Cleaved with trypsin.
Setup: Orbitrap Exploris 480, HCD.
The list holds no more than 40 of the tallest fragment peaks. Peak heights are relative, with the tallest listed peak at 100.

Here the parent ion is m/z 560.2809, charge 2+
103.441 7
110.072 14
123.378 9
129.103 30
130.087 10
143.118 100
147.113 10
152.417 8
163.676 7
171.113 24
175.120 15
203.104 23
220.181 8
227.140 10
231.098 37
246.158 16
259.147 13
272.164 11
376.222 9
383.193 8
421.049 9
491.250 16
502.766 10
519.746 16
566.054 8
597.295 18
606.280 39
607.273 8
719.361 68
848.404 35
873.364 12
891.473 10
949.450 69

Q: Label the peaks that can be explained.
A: y1-18 at 129.103 | y1-17 at 130.087 | a2 at 143.118 | y1 at 147.113 | b2 at 171.113 | int(TE-28) at 203.104 | int(TE) at 231.098 | b3 at 272.164 | y3 at 376.222 | b4-18 at 383.193 | y4 at 491.250 | y5 at 606.280 | y6 at 719.361 | y7 at 848.404 | y8 at 949.450

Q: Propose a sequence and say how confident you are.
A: GITELDDQTK 0.99

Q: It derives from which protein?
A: DUF499 domain-containing protein (GFC01_12375, A0A6N7ISI3, Desulfofundulus thermobenzoicus), residues 325 to 334.

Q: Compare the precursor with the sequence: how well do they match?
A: Computed m/z 560.2800, giving +1.5 ppm error.

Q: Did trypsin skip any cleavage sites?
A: No missed sites.

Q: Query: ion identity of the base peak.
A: It is a2 at m/z 143.118: the first 2 residues (GI), charge 1+, minus CO.